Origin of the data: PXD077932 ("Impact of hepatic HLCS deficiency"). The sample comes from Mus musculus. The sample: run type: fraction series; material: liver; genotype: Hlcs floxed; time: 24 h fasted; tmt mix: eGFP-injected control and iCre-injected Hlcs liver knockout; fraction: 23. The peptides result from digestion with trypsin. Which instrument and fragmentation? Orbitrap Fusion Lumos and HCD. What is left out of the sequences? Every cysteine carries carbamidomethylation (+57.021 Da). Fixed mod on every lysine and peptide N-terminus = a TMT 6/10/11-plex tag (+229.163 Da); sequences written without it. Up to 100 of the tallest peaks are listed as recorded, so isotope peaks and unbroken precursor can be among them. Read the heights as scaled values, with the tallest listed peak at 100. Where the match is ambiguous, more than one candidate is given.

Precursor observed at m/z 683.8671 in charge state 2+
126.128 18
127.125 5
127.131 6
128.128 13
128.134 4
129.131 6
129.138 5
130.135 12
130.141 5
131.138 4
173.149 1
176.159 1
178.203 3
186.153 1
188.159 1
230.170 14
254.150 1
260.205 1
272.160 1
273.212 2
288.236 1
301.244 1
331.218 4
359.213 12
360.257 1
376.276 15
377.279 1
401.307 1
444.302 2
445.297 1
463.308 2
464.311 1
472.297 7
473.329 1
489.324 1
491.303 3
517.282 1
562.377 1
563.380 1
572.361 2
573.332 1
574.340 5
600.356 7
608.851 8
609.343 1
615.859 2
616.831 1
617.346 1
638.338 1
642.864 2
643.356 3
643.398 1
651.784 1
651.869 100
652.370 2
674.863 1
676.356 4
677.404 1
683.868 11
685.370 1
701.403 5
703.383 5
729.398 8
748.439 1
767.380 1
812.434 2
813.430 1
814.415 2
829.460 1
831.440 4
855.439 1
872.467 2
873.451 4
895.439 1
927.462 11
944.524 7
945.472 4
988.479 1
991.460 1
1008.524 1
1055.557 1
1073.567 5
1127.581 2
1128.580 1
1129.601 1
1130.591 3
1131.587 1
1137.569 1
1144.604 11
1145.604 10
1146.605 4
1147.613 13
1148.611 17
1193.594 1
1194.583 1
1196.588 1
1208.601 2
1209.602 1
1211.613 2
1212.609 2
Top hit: ELQEM[Oxidation]DK
Posterior probability: 0.99
Molecular formula: C52[13C]8H101N11[15N]2O20S
Calculated mass: 1365.7216 Da
Matched intensity: 69%
Backbone bonds with an ion: 6 of 6
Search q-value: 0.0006
Source protein: Rho GDP-dissociation inhibitor 2 (Arhgdib, Q61599)
Position in protein: 33-39
Neutral mass: 1365.720 Da
Annotation:
  126.128 reporter ion
  127.125 reporter ion
  127.131 reporter ion
  128.128 reporter ion
  128.134 reporter ion
  129.131 reporter ion
  129.138 reporter ion
  130.135 reporter ion
  130.141 reporter ion
  131.138 reporter ion
  230.170 cleaved tag
  331.218 a1+
  359.213 b1+
  376.276 y1+
  377.279 y1+ 13C
  444.302 a2+
  472.297 b2+
  491.303 y2+
  572.361 a3+
  574.340 y3-CH4SO+
  600.356 b3+
  638.338 y3+
  651.869 precursor-CH4SO++
  652.370 precursor-CH4SO++ 13C
  674.863 precursor-H2O++
  683.868 precursor++
  701.403 a4+
  703.383 y4-CH4SO+
  729.398 b4+
  767.380 y4+
  812.434 b5-CH4SO+
  813.430 b5-CH4SO+ 13C
  831.440 y5-CH4SO+
  895.439 y5+
  927.462 b6-CH4SO+
  944.524 y6-CH4SO+
  991.460 b6+
  1008.524 y6+